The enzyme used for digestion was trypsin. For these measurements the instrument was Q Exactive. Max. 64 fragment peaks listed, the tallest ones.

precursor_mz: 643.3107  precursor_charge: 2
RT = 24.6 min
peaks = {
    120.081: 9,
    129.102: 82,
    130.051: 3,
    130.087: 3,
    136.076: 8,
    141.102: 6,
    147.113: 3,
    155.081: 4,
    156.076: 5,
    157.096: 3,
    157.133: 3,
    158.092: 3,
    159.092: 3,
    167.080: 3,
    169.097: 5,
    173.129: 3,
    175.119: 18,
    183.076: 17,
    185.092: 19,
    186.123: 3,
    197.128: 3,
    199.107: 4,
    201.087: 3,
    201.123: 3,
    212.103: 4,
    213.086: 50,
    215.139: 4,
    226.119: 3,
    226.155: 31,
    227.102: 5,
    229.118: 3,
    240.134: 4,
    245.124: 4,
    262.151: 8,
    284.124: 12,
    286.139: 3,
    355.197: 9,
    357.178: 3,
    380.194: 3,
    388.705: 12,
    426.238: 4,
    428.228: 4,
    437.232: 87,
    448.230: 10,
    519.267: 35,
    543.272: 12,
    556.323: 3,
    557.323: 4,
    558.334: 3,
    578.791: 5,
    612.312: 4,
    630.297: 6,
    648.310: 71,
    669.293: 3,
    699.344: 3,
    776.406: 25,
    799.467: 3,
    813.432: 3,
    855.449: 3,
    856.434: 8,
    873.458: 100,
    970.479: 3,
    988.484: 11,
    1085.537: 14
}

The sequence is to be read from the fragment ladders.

The 2+ precursor at m/z 643.3107 corresponds to a neutral mass of 1284.607 Da.

Here is the y series, read from the C-terminus and starting from water plus a proton (19.018):
y1 175.119: +156.101 = R
y2 262.151: +87.032 = S
y3 448.230: +186.079 = W
y4 519.267: +71.037 = A
y5 648.310: +129.043 = E
y6 776.406: +128.096 = K
y7 873.458: +97.052 = P
y8 988.484: +115.026 = D
y9 1085.537: +97.053 = P
Last y ion to MH+: 200.08 = a gap that fits A + E, or C + P (order open)

Series: b; read from: N-terminus; start: a proton (1.007):
b1 130.051: +129.044 = tentatively E
b2 201.087: +71.036 = A

Combined: <gap 129.044>APDPKEAWSR. These steps give only the mass of each gap.

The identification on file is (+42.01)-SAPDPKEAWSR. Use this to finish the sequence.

129.044 Da is (+42.01)-S, whose residues add up to 129.043.
The whole peptide comes to 1284.610 Da, against 1284.607 measured.

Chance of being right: 99%
Fragment matches: 130.05 is b1+; 141.10 is internal AP-CO; 158.09 is y1-NH3+; 159.09 is W immonium; 169.10 is internal AP; 175.12 is y1+; 183.08 is b2-H2O+; 185.09 is internal PD-CO; 201.09 is b2+; 213.09 is internal PD; 226.16 is internal PK; 245.12 is y2-NH3+; 262.15 is y2+; 284.12 is internal APD; 355.20 is internal PKE; 380.19 is y6-NH3++; 388.71 is y6++; 426.24 is internal PKEA; 428.23 is y7-H2O++; 437.23 is y7++; 448.23 is y3+; 519.27 is y4+; 543.27 is y9++; 578.79 is y10++; 612.31 is internal PKEAW; 630.30 is y5-H2O+; 648.31 is y5+; 699.34 is internal PKEAWS; 776.41 is y6+; 855.45 is y7-H2O+; 856.43 is y7-NH3+; 873.46 is y7+; 970.48 is y8-H2O+; 988.48 is y8+; 1085.54 is y9+